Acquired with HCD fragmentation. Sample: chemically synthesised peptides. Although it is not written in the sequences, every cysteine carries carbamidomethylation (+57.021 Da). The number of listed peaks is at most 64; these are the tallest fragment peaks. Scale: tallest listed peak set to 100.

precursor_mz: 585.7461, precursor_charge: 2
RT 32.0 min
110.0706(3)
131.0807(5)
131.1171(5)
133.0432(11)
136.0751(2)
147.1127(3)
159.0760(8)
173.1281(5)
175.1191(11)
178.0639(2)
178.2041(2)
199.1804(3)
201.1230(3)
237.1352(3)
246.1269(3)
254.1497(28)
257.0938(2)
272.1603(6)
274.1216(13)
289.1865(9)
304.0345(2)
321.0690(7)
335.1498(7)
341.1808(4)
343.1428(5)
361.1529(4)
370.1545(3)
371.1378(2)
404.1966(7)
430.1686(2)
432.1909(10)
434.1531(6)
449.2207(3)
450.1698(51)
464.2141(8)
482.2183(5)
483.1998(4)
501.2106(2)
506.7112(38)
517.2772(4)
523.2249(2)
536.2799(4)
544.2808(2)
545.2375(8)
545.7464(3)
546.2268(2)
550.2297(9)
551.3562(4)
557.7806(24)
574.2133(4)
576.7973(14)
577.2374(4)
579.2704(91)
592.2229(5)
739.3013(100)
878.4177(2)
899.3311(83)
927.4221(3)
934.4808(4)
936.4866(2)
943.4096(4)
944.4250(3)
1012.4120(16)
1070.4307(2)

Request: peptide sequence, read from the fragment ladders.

In neutral form, the 2+ precursor at m/z 585.7461 has a mass of 1169.478 Da.

With water plus a proton (19.018) as the starting point, the y ladder from the C-terminus reads:
y1 175.1191: +156.1013 = R
y2 335.1498: +160.0307 = C(+57.02)
y3 482.2183: +147.0685 = F
y4 579.2704: +97.0521 = P
y5 739.3013: +160.0309 = C(+57.02)
y6 899.3311: +160.0298 = C(+57.02)
y7 1012.4120: +113.0809 = L/I
Gap between the last y ion and the whole peptide (MH+): 158.07 = a gap consistent with A + S, or G + T

Series: b; read from: N-terminus; start: a proton (1.007):
b2 159.0760: +158.0687 = a gap consistent with A + S, or G + T
b3 272.1603: +113.0843 = L/I
b4 432.1909: +160.0306 = C(+57.02)
b5 592.2229: +160.0320 = C(+57.02)

These singly charged ions give only part of the sequence: <gap 158.0687>LCCPFCR. Leu and Ile weigh the same, so both are written L.

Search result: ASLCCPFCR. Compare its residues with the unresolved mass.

The gap of 158.0687 is AS, calculated 158.069.
The whole peptide comes to 1169.478 Da, against 1169.478 measured.

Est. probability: 0.99
Assignments: a2 (131.0807); imm. C(cam) (133.0432); b2 (159.0760); int. SL-CO (173.1281); y1 (175.1191); int. SL (201.1230); int. LC-CO (246.1269); b3-H2O (254.1497); b3 (272.1603); int. LC (274.1216); int. CC (321.0690); y2 (335.1498); int. SLC-H2O (343.1428); int. SLC (361.1529); y5++ (370.1545); a4 (404.1966); b4 (432.1909); int. LCC (434.1531); y6++ (450.1698); y3 (482.2183); y7++ (506.7112); y8++ (550.2297); b5-H2O (574.2133); parent-NH3++ (577.2374); y4 (579.2704); b5 (592.2229); y5 (739.3013); y6 (899.3311); y7 (1012.4120)